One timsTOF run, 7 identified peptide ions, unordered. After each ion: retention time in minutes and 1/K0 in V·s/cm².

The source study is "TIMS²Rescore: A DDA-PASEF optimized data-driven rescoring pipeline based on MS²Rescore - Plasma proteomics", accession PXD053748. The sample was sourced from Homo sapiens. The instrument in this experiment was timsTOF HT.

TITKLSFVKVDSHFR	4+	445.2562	42.2	0.753
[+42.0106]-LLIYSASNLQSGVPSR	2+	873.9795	48.3	1.132
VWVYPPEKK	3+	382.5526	29.0	0.741
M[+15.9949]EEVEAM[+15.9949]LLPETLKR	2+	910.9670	46.3	1.166
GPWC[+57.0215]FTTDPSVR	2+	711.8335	47.2	0.989
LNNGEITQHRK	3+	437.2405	6.2	0.750
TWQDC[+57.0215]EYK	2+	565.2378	18.3	0.887